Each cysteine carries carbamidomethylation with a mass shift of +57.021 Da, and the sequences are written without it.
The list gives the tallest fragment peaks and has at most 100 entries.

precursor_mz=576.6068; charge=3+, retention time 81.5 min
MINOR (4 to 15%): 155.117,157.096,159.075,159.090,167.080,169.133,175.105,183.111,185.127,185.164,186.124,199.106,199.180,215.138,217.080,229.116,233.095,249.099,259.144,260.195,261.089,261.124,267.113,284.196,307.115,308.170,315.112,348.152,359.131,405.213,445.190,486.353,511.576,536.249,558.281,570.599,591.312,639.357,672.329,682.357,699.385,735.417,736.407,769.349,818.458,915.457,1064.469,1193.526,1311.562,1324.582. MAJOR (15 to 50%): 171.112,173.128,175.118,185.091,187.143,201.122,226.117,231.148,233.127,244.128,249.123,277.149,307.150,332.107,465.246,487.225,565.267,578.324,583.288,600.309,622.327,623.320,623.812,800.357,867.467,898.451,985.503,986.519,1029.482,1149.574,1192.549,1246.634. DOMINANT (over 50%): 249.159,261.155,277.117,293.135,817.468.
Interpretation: KFEMYNDTVLGFNK and a sodium ion in place of a proton (+21.982 Da), position not fixed by the fragments
Assignment confidence: good, 90%
Protein: Nitrite oxidoreductase beta subunit (nxrB, U6BKS5); Protein positions: 378-391; Measured neutral mass: 1726.799 Da
Identified fragments: 261.16: y2 +NK, 465.25: y4 +GF, 233.13: y4^2, 578.32: y5 +L, 915.46: y8 +D(na)TV, 1029.48: y9 +N, 1192.55: y10 +Y, 800.36: y13^2 +FEM, 405.21: b3 +KFE, 536.25: b4 +M, 244.13: y2-NH3, 259.14: b2-NH3, 570.60: parent-H2O^3

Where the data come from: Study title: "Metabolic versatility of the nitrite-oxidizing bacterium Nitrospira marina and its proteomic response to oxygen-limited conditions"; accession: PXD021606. The sample is from Nitrospira marina Nb-295. Experimental condition: strain: Nb-295; material: cells. The enzyme used for digestion was trypsin. The measurements were made on Q Exactive.